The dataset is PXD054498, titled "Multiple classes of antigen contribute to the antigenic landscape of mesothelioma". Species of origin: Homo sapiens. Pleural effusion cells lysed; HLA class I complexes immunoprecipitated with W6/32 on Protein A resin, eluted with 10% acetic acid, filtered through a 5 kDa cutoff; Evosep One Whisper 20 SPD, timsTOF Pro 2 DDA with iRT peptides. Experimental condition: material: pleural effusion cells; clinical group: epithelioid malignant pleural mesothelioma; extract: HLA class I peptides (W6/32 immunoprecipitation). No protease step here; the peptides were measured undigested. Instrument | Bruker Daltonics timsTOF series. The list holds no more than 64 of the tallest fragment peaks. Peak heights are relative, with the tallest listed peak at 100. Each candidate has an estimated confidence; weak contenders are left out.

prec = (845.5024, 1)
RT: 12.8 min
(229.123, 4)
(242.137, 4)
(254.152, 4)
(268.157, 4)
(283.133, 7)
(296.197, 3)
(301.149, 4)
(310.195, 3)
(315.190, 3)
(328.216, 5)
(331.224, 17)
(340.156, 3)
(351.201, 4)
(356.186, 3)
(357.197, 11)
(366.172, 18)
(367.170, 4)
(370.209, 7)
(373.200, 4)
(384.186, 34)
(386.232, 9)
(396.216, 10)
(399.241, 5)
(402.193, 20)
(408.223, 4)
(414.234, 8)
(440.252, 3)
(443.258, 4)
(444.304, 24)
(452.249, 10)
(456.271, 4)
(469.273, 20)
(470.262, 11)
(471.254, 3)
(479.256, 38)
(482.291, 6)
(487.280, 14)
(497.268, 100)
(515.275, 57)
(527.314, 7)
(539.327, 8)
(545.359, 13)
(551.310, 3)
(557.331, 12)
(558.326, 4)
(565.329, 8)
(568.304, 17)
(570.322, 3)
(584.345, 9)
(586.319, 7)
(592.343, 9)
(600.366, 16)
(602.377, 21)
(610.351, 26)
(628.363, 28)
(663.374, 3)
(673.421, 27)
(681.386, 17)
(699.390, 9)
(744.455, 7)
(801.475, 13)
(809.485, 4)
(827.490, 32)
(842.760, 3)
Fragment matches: [(331.22, "y3 +IAK"), (444.30, "y4 +L"), (545.36, "y5 +T"), (602.38, "y6 +G"), (673.42, "y7 +A"), (744.46, "y8 +A"), (301.15, "b4"), (402.19, "b5 +T"), (515.28, "b6 +L"), (628.36, "b7 +I"), (699.39, "b8 +A"), (283.13, "b4-H2O"), (384.19, "b5-H2O"), (497.27, "b6-H2O"), (610.35, "b7-H2O"), (681.39, "b8-H2O"), (487.28, "a6"), (600.37, "a7"), (827.49, "parent-H2O"), (328.22, "internal-TLI")]
Proposed peptide: TAAGTLIAK [almost certain]
PTMs: none | Elemental formula: C37H68N10O12 | Calculated mass: 844.5018 Da | Share of listed intensity explained: 60% | Bonds covered: 8 of 8 | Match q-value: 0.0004 | Source protein: Rho GTPase-activating protein 45 (ARHGAP45, Q92619) | Species: Homo sapiens | Observed mass: 844.495 Da | Stretches of unproven order: none